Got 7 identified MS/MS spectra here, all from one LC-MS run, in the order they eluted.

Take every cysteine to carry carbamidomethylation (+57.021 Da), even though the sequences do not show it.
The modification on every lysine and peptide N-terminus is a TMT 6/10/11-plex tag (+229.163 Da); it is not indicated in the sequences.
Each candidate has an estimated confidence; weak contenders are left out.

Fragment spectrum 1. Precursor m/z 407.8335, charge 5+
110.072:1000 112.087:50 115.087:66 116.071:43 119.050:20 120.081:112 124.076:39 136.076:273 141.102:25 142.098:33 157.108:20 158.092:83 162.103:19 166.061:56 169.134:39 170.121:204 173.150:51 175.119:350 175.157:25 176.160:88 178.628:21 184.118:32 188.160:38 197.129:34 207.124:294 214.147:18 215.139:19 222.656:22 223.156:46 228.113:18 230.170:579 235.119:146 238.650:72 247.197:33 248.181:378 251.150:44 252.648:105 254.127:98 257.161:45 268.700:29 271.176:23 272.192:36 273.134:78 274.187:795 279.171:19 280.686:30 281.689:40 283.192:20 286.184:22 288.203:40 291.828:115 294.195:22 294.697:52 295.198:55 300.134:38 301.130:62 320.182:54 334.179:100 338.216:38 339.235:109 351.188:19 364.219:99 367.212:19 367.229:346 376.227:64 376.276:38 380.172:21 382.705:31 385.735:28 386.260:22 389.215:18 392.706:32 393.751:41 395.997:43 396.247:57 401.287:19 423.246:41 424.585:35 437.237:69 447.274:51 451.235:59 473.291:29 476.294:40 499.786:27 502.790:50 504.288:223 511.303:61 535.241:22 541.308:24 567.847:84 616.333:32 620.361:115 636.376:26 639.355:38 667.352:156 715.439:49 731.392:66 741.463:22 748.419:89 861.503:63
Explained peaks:
110.072: Imm-H
112.087: Imm-R-NH3
120.081: Imm-F
136.076: Imm-Y
157.108: y1-H2O
158.092: y1-NH3
175.119: y1
184.118: b1²⁺
207.124: int(PH-CO)
223.156: int(HL-CO)
230.170: whole tag
235.119: int(PH)
251.150: int(HL)
252.648: b2²⁺
257.161: y2-NH3
273.134: int(HY-CO)
274.187: y2
301.130: int(HY)
334.179: b3²⁺
339.235: a1
367.229: b1
382.705: b4²⁺
389.215: y3
424.585: y8³⁺
447.274: y5²⁺
451.235: b5²⁺
473.291: int(KD)
476.294: a2
502.790: y6-NH3²⁺
504.288: b2
511.303: y6²⁺
535.241: int(HYPH)
567.847: y7²⁺
620.361: int(FKD)
636.376: y8²⁺
639.355: a3
667.352: b3
748.419: int(QFKD)
Putative IDs:
* HHYPHLQFKDVR, 99%
Molecular formula: C89[13C]8H145N25[15N]2O21
Error: -0.3 ppm
Stretches of unproven order: F8-K9

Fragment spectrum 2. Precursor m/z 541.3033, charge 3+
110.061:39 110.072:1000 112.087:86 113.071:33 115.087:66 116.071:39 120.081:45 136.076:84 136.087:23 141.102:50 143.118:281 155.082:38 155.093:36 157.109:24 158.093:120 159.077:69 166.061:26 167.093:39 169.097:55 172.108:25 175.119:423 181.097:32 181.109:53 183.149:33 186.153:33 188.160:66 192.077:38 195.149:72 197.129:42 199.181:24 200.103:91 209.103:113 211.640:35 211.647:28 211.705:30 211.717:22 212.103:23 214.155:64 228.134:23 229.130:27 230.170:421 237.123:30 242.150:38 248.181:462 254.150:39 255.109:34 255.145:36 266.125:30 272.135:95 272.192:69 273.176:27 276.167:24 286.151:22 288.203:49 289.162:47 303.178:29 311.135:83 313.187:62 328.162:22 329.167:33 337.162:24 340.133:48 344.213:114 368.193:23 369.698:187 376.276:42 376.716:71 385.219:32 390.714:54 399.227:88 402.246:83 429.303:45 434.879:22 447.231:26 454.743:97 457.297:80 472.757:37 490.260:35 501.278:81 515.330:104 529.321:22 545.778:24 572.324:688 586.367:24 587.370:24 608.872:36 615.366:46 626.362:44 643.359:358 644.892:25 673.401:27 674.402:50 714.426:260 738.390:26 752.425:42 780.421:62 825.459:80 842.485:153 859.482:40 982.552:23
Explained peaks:
110.072: Imm-H
112.087: Imm-R-NH3
157.109: y1-H2O
158.093: y1-NH3
172.108: int(QA-CO)
175.119: y1
181.109: int(AH-CO)
200.103: int(QA)
209.103: int(AH)
214.155: int(QL-CO)
228.134: int(IN)
230.170: whole tag
242.150: int(QL)
266.125: int(HQ)
272.135: y2-NH3
289.162: y2
313.187: int(AQL)
328.162: int(QAQ)
337.162: int(AHQ)
344.213: b1
385.219: y3-NH3
390.714: b5²⁺
402.246: y3
429.303: a2
454.743: b6²⁺
457.297: b2
490.260: b7²⁺
515.330: y4
545.778: b8-NH3²⁺
572.324: b3
615.366: a4
626.362: y5-NH3
643.359: b4
714.426: y6
752.425: a5
780.421: b5
825.459: y7-NH3
842.485: y7
Putative IDs:
* NIDAHQAQLINR, 99%
Molecular formula: C66[13C]4H117N22[15N]O21
Error: -1.1 ppm
Stretches of unproven order: none

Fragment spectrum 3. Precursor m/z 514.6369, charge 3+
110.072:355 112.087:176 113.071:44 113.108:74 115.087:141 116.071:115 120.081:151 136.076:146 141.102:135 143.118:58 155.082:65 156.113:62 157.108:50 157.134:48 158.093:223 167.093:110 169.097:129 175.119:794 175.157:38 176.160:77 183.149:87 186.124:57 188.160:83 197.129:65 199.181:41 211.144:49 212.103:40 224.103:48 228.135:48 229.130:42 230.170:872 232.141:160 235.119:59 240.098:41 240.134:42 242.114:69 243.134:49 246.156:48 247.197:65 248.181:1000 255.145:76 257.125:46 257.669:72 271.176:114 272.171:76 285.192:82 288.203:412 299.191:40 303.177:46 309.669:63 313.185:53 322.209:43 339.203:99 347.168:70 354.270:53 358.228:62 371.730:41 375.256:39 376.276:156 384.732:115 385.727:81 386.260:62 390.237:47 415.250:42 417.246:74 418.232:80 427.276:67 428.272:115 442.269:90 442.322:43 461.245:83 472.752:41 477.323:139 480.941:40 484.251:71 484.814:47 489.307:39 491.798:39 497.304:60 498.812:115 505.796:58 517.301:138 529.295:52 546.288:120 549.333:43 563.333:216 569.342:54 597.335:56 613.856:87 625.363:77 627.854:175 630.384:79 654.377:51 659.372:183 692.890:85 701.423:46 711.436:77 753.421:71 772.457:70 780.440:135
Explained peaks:
112.087: Imm-R-NH3
157.108: y1-H2O
158.093: y1-NH3
175.119: y1
230.170: whole tag
257.669: b2²⁺
271.176: y2-NH3
288.203: y2
313.185: b3-NH3²⁺
358.228: b1
385.727: b4²⁺
417.246: y3
442.269: b5²⁺
497.304: b2-NH3
498.812: b6²⁺
546.288: y4
563.333: b7²⁺
625.363: b3-NH3
627.854: b8²⁺
659.372: y5
753.421: b4-NH3
772.457: y6
Putative IDs:
* QRQQLLEELR, 99%
Molecular formula: C63[13C]4H117N20[15N]O20
Error: +0.0 ppm
Stretches of unproven order: none

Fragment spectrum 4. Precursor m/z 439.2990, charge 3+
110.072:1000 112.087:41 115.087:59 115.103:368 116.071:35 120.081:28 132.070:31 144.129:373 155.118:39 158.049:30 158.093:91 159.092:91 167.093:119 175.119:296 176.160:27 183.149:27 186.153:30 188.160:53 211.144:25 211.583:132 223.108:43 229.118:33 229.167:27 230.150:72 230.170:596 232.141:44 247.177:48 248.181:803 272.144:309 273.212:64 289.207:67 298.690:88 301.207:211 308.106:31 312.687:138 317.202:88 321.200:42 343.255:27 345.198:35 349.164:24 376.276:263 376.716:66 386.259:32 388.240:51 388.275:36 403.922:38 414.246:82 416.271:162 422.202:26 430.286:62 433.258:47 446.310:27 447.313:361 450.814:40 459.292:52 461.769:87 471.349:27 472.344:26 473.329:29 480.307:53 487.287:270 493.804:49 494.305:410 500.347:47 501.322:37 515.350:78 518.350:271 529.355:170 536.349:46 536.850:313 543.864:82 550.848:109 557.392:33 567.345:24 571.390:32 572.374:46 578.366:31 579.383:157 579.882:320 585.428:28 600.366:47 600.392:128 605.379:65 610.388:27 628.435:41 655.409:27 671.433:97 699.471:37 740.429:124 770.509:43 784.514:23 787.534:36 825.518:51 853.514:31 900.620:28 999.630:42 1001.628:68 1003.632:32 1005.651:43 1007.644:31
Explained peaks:
112.087: Imm-R-NH3
158.093: y1-NH3
175.119: y1
230.170: whole tag
289.207: a1
317.202: b1
388.275: a2
416.271: b2
450.814: y6²⁺
500.347: y7²⁺
515.350: y2-NH3
529.355: b3
571.390: b7²⁺
600.392: b4
628.435: y3-NH3
671.433: b5
699.471: y4-NH3
770.509: y5-NH3
784.514: b6
787.534: y5
900.620: y6
Putative IDs:
* SVLAALKR, 90%
Molecular formula: C54[13C]8H112N14[15N]2O14
Error: -0.1 ppm
Stretches of unproven order: none

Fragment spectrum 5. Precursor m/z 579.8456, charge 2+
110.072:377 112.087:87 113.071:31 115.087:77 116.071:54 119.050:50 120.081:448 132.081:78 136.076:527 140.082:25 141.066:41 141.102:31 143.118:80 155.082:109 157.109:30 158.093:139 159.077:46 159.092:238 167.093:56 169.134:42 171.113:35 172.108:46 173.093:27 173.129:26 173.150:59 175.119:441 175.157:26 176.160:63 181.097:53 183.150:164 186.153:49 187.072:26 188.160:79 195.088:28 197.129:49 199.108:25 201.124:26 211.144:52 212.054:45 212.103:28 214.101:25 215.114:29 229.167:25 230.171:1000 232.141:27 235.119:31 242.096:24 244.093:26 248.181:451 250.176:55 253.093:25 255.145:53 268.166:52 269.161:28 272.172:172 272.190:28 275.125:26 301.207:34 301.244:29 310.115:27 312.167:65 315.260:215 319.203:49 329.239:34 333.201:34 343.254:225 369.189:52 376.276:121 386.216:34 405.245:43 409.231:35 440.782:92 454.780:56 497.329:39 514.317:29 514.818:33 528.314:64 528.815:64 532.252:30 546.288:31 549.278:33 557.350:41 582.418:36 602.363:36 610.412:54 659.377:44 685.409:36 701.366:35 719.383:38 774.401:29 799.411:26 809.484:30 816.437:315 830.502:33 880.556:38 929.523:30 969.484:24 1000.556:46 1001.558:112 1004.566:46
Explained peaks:
112.087: Imm-R-NH3
136.076: Imm-Y
157.109: y1-H2O
158.093: y1-NH3
175.119: y1
212.103: int(GPG)
215.114: y2-NH3
230.171: whole tag
232.141: y2
268.166: int(PGI)
312.167: y3-NH3
315.260: a1
343.254: b1
369.189: y4-NH3
386.216: y4
497.329: b3
532.252: y5-NH3
549.278: y5
582.418: a4
610.412: b4
719.383: y7
799.411: y8-NH3
816.437: y8
830.502: b6
Putative IDs:
* LPGIYGPGR, 99%
Molecular formula: C51[13C]4H88N13[15N]O13
Error: +0.6 ppm
Stretches of unproven order: none

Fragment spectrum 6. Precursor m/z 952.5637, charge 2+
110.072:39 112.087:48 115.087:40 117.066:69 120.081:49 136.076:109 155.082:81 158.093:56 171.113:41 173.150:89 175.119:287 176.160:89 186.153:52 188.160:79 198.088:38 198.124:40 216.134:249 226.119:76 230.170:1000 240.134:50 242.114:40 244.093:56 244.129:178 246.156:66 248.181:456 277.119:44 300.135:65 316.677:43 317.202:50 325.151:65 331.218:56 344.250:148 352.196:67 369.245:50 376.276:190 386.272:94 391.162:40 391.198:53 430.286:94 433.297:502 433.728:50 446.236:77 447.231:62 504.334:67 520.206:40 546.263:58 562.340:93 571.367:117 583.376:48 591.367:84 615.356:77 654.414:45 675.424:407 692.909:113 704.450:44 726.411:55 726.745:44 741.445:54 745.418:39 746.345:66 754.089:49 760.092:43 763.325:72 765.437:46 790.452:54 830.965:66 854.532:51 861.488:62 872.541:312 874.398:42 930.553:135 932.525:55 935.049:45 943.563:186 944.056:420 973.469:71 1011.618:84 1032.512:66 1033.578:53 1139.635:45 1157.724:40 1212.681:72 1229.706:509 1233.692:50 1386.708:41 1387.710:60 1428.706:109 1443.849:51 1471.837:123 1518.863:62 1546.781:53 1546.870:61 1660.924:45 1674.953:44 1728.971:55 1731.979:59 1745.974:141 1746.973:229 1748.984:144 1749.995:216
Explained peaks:
112.087: Imm-R-NH3
226.119: int(TAA-H2O)
230.170: whole tag
244.129: int(TAA)
376.276: y1
386.272: b1
433.297: y2
562.340: y3
583.376: b3-NH3
615.356: b10²⁺
654.414: b4-NH3
675.424: y4
741.445: b5-NH3
790.452: y5
854.532: b6-NH3
861.488: y6
932.525: y7
943.563: precursor-H2O²⁺
944.056: precursor-NH3²⁺
1033.578: y8
1212.681: b10-NH3
1229.706: b10
1233.692: y10
1471.837: b12
1518.863: y13
Putative IDs:
* RTLASLTAADLEGK, 99%
Molecular formula: C77[13C]8H148N20[15N]2O26
Error: -0.8 ppm
Stretches of unproven order: T2-A4, S5-L6

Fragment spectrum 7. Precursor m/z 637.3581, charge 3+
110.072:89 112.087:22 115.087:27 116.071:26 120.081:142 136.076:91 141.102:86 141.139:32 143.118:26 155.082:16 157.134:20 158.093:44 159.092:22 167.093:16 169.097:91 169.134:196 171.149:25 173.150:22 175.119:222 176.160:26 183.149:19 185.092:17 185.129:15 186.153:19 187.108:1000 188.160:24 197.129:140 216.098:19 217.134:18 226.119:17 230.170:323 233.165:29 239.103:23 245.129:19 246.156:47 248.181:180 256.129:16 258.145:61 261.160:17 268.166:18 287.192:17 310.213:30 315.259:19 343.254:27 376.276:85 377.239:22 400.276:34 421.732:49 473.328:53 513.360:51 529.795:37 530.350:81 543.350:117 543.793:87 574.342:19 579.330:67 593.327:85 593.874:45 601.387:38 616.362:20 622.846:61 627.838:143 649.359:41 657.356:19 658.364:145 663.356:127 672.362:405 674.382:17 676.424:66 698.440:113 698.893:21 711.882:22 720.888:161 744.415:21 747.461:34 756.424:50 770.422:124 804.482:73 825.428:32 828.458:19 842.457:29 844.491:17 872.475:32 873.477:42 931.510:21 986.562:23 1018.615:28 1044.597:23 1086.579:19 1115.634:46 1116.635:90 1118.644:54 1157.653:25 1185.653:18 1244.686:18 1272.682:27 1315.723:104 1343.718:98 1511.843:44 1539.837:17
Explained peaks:
112.087: Imm-R-NH3
120.081: Imm-F
169.097: y2-H2O
187.108: y2
230.170: whole tag
256.129: int(SAP)
258.145: y3
268.166: int(APV)
310.213: int(PVI)
421.732: b5²⁺
543.793: b7²⁺
593.327: b8²⁺
616.362: b3
627.838: b9-H2O²⁺
663.356: b10-H2O²⁺
672.362: b10²⁺
711.882: b11-H2O²⁺
720.888: b11²⁺
770.422: b12²⁺
825.428: b5-NH3
842.457: b5
1086.579: b7
1157.653: a8
1185.653: b8
1244.686: a9
1272.682: b9
1315.723: a10
1343.718: b10
1511.843: a12
1539.837: b12
Putative IDs:
* TERPEPFVSAPVIAPA, 99%
Molecular formula: C85[13C]4H141N20[15N]O25
Error: +0.7 ppm
Stretches of unproven order: T1-R3, P4-E5, P6-F7, P15-A16

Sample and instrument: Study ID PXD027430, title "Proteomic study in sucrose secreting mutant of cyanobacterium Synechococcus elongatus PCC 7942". Species sampled: Synechococcus elongatus PCC 7942 = FACHB-805. Conditions of this sample: strain: PCC 7942. The proteins were cleaved with trypsin. The peptides were measured on Q Exactive HF.